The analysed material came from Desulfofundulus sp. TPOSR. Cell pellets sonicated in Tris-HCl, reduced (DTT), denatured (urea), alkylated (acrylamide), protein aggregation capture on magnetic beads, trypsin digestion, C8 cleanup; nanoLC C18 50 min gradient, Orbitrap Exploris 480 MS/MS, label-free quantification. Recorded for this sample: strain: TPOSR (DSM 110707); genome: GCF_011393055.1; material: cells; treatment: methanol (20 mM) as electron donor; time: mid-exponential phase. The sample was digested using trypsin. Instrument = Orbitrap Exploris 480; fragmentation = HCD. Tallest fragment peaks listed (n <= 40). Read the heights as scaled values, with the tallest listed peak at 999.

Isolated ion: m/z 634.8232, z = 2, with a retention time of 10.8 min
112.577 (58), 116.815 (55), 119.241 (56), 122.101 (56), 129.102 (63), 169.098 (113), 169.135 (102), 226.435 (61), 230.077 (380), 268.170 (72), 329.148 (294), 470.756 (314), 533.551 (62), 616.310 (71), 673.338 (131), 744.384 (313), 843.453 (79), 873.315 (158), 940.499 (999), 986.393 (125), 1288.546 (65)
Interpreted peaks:
  616.31 y6
  673.34 y7 +G
  744.38 y8 +A
  843.45 y9 +V
  940.50 y10 +P
  470.76 y10 2+
  230.08 b2 +ND
  329.15 b3 +V
Call: NDVPVAGGNAAQR
P(correct): 0.99
Monoisotopic mass: 1267.6269 Da
Precursor mass error: +3.9 ppm
Share of listed intensity explained: 71%
Bonds covered: 6 of 12
Protein: DUF1156 domain-containing protein (GFC01_12360, A0A6N7ISJ9)
Location: 394-406
Observed mass: 1267.632 Da